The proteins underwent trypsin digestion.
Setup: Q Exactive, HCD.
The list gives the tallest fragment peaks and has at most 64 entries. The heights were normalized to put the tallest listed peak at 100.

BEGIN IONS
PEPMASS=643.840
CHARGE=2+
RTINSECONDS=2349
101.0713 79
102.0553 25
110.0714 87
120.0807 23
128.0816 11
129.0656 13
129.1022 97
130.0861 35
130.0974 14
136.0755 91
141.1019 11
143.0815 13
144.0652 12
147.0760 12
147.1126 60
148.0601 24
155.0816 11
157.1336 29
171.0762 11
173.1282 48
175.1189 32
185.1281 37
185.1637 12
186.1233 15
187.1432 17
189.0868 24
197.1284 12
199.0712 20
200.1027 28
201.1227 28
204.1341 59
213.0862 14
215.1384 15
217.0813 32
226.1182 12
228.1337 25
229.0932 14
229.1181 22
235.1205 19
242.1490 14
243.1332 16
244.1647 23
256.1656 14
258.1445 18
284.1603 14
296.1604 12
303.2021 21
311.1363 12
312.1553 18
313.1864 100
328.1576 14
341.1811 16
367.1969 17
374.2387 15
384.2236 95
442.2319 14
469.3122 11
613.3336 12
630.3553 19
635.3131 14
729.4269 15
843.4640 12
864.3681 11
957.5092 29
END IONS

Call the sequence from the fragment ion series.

In neutral form, the 2+ precursor at m/z 643.840 has a mass of 1285.665 Da.

With water plus a proton (19.018) as the starting point, the y ladder from the C-terminus reads:
y1 147.1126: +128.0948 = K
y2 204.1341: +57.0215 = G
y3 303.2021: +99.0680 = V
y4 374.2387: +71.0366 = A
y6 630.3553: +256.1166 = possibly Q + Q
y7 729.4269: +99.0716 = V
y8 843.4640: +114.0371 = N
y9 957.5092: +114.0452 = N
The last y ion falls 329.16 short of MH+, which corresponds to an unread stretch

The steps fix {329.16}NNV{256.1166}AVGK, where a mass stands for residues that they leave open.

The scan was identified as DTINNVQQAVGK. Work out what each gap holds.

- DTI: calculated 329.159, observed 329.16
- QQ: calculated 256.117, observed 256.1166
Peptide mass: 1285.663 Da (calculated).

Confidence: confident
Peak identities:
* 147.11 = y1 +K
* 204.13 = y2 +G
* 303.20 = y3 +V
* 374.24 = y4 +A
* 630.36 = y6 +QQ
* 729.43 = y7 +V
* 843.46 = y8 +N
* 957.51 = y9 +N
* 217.08 = b2 +DT
* 129.10 = y1-H2O
* 130.09 = y1-NH3
* 186.12 = y2-H2O
* 613.33 = y6-NH3
* 199.07 = b2-H2O
* 312.16 = b3-H2O
* 189.09 = a2
* 228.13 = internal AVG
* 101.07 = immonium Q